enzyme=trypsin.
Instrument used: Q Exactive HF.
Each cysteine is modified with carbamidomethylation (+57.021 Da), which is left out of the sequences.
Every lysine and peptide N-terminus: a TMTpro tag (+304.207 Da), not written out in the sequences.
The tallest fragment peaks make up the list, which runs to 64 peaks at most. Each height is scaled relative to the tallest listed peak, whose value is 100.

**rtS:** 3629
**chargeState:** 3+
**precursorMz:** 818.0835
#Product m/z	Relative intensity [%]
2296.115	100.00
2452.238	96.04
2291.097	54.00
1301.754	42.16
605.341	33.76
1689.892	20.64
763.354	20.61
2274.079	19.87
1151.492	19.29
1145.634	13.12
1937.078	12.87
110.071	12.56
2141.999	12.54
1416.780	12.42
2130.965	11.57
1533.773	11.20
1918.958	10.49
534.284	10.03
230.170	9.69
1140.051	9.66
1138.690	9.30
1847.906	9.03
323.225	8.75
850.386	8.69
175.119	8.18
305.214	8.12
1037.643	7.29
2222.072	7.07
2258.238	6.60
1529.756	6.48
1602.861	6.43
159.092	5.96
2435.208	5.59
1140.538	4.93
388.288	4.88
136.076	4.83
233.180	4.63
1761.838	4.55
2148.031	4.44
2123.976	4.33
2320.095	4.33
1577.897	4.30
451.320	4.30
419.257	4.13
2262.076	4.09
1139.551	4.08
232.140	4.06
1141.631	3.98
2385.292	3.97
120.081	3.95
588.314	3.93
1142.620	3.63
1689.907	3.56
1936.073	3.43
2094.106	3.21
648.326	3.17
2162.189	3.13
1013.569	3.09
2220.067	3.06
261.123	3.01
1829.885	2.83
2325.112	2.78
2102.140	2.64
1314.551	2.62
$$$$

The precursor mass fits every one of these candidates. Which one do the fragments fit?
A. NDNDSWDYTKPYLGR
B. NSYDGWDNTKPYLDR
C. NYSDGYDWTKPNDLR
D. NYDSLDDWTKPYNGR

A. Matched b and y fragment ions: 18 for A, 3 for B, 3 for C and 4 for D.

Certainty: confident
Fragment annotation: 136.076: Imm-Y, 159.092: Imm-W, 175.119: y1, 232.140: y2, 305.214: cleaved tag, 419.257: b1, 534.284: b2, 588.314: y5-NH3, 605.341: y5, 648.326: b3, 763.354: b4, 850.386: b5, 1037.643: y6, 1138.690: y7, 1151.492: b7, 1301.754: y8, 1314.551: b8, 1416.780: y9, 1602.861: y10, 1689.892: y11, 1829.885: b10-H2O, 1847.906: b10, 1918.958: y13, 2452.238: precursor